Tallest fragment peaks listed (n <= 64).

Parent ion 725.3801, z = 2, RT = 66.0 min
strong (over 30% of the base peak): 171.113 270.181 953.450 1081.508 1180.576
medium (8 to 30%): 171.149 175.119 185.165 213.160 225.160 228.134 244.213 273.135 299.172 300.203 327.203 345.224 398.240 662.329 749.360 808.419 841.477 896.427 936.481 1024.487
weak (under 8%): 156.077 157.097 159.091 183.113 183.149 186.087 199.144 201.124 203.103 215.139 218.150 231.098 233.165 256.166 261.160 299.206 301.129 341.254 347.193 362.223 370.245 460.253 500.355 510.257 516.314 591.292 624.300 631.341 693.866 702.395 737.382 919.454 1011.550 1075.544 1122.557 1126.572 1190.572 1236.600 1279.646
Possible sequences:
1. VAVVGAGFSAMDAVR [near certain]
Modified residues: none | Formula: C63H104N18O19S | Bonds covered: 12 of 14 | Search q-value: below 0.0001
Annotated peaks:
- 175.119: y1
- 345.224: y3
- 460.253: y4
- 591.292: y5
- 662.329: y6
- 749.360: y7
- 896.427: y8
- 953.450: y9
- 1024.487: y10
- 1081.508: y11
- 1180.576: y12
- 1279.646: y13
- 171.113: b2
- 270.181: b3
- 157.097: int. VG
- 171.149: int. VV-CO
- 186.087: int. GAG
- 199.144: int. VV
- 228.134: int. VGA
- 256.166: int. VVG
- 327.203: int. AVVG

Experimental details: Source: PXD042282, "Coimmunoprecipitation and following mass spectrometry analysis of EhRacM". The origin of the sample is Entamoeba histolytica HM-1:IMSS. Conditions of this sample: strain: HM-1:IMSS; material: trophozoites; genotype: empty vector (pEhEx-HA mock); treatment: DSP crosslinking; medium: BIS medium; extract: anti-HA co-immunoprecipitation eluate. Proteins were subjected to digestion with trypsin. MS/MS acquired on Orbitrap Fusion Lumos.